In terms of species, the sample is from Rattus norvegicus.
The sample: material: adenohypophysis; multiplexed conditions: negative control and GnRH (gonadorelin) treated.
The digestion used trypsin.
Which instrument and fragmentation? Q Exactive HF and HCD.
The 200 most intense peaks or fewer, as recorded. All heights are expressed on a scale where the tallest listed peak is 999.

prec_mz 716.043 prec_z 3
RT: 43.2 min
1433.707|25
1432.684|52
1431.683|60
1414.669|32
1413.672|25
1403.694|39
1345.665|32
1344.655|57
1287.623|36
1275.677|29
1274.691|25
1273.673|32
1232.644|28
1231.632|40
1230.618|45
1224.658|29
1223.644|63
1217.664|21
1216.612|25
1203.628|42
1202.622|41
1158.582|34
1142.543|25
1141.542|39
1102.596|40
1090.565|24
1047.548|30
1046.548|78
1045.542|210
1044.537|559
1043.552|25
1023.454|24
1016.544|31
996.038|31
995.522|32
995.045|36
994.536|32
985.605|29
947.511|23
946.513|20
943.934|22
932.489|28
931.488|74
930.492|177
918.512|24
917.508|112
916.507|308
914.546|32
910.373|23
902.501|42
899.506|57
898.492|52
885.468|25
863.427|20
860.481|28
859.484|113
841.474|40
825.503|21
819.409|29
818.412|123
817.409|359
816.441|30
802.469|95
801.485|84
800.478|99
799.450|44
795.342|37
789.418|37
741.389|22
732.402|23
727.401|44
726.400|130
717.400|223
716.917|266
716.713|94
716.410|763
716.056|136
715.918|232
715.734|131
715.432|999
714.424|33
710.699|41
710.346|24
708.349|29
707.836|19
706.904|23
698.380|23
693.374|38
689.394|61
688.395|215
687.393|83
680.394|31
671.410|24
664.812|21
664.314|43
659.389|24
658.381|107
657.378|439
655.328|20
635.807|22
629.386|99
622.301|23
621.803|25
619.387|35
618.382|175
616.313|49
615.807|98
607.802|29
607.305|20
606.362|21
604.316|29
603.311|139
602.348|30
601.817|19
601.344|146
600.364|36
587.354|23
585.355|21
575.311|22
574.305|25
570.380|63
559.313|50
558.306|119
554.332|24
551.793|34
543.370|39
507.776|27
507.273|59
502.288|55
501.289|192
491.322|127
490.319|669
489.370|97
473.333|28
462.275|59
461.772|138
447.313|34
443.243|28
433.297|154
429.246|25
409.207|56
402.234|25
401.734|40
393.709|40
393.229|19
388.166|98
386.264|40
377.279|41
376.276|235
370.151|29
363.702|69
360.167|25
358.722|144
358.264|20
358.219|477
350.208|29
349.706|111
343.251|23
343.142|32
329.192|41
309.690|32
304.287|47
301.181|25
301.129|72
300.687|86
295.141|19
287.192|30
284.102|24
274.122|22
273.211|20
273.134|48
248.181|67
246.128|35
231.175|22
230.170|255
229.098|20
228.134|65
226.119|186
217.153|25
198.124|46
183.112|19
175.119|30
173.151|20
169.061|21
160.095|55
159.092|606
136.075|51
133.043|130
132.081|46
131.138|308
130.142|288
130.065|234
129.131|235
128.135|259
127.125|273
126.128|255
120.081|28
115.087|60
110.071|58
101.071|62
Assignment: [+229.1629]-GVDGVC[+57.0215]LNWGGSPQGGK[+229.1629]
Posterior probability: 0.99
Other contenders: -
Elemental formula: C87[13C]8H150N24[15N]2O28S
Calculated mass: 2145.1043 Da
Bonds covered: 16 of 16
Source protein: Pre-B-cell leukemia transcription factor-interacting protein 1 (Pbxip1, A2VD12)
Position in protein: 344-360
Species: Rattus norvegicus
Order not shown by the fragments: none
Identified fragments: 101.071 is Q immonium; 126.128 is reporter; 127.125 is reporter; 128.135 is reporter; 129.131 is reporter; 130.142 is reporter; 131.138 is reporter; 133.043 is C(cam) immonium; 159.092 is W immonium; 160.095 is W immonium M+1; 198.124 is internal PQ-CO; 217.153 is y2++; 226.119 is internal PQ; 228.134 is internal LN; 230.170 is whole tag; 231.175 is whole tag M+1; 246.128 is internal C[+57.0215]L-CO; 273.134 is internal NW-CO; 274.122 is internal C[+57.0215]L; 287.192 is b1; 301.129 is internal NW; 301.181 is y4-NH3++; 309.690 is y4++; 349.706 is y5-NH3++; 350.208 is y5-NH3++ M+1; 358.219 is y5++; 358.264 is a2; 358.722 is y5++ M+1; 376.276 is y1; 377.279 is y1 M+1; 386.264 is b2; 388.166 is internal C[+57.0215]LN; 401.734 is y6++; 402.234 is y6++ M+1; 433.297 is y2; 490.319 is y3; 491.322 is y3 M+1; 501.289 is b3; 502.288 is b3 M+1; 551.793 is y9++; 558.306 is b4; 559.313 is b4 M+1; 600.364 is y4-H2O; 601.344 is y4-NH3; 602.348 is y4-NH3 M+1; 618.382 is y4; 619.387 is y4 M+1; 629.386 is a5; 657.378 is b5; 658.381 is b5 M+1; 659.389 is b5 M+2; 789.418 is a6; 802.469 is y6; 817.409 is b6; 818.412 is b6 M+1; 819.409 is b6 M+2; 841.474 is y7-H2O; 859.484 is y7; 860.481 is y7 M+1; 898.492 is y8-H2O; 902.501 is a7; 916.507 is y8; 917.508 is y8 M+1; 918.512 is y8 M+2; 930.492 is b7; 931.488 is b7 M+1; 932.489 is b7 M+2; 1016.544 is a8; 1044.537 is b8; 1045.542 is b8 M+1; 1046.548 is b8 M+2; 1047.548 is b8 M+3; 1102.596 is y9; 1202.622 is a9; 1203.628 is a9 M+1; 1216.612 is y10; 1230.618 is b9; 1287.623 is b10; 1344.655 is b11; 1345.665 is b11 M+1; 1403.694 is a12; 1413.672 is b12-H2O; 1414.669 is b12-NH3; 1431.683 is b12; 1432.684 is b12 M+1